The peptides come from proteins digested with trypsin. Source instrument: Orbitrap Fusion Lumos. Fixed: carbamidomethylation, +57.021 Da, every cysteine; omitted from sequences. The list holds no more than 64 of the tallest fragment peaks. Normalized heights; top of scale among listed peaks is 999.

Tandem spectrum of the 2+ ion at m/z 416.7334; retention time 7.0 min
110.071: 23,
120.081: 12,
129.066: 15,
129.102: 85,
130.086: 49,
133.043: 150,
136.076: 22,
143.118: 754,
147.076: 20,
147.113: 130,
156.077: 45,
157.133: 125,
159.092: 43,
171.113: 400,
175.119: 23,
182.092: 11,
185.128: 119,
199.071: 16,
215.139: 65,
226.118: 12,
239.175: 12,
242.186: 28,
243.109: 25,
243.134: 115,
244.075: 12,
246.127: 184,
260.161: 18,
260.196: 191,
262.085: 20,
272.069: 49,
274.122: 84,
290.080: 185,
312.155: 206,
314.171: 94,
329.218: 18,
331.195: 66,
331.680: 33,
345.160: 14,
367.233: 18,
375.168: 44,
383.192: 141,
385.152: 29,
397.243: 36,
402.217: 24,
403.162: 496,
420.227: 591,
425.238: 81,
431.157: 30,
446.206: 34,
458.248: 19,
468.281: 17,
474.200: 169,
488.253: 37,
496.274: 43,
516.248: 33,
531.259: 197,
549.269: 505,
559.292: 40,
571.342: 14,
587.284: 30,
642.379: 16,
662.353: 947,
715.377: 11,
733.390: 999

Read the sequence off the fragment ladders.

In neutral form, the 2+ precursor at m/z 416.7334 has a mass of 831.452 Da.

In the y series, reading runs from the C-terminus and begins at water plus a proton (19.018):
y1 147.113: +128.095 = K
y2 260.196: +113.083 = L/I
y3 420.227: +160.031 = C(+57.02)
y4 549.269: +129.042 = E
y5 662.353: +113.084 = L/I
y6 733.390: +71.037 = A
What remains between the final y ion and the whole peptide (MH+)? 99.07 = V

The spectrum is assigned to VALECIK, calculated mass 831.452 Da. The steps do not tell L from I, so the letters chosen there are not shown by the ladders.

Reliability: 99%
Annotation: {"y1-H2O": 129.102, "y1-NH3": 130.086, "C(cam) immonium": 133.043, "a2": 143.118, "y1": 147.113, "internal AL-CO": 157.133, "b2": 171.113, "internal AL": 185.128, "internal LE-CO": 215.139, "y2-H2O": 242.186, "internal LE": 243.134, "internal CI-CO": 246.127, "y2": 260.196, "internal EC-CO": 262.085, "internal EC-H2O": 272.069, "internal CI": 274.122, "internal EC": 290.080, "internal ALE": 314.171, "y5++": 331.680, "internal LEC-H2O": 385.152, "y3-H2O": 402.217, "internal LEC": 403.162, "y3": 420.227, "internal ALEC": 474.200, "internal LECI": 516.248, "y4-H2O": 531.259, "y4": 549.269, "y5": 662.353, "y6-H2O": 715.377, "y6": 733.390}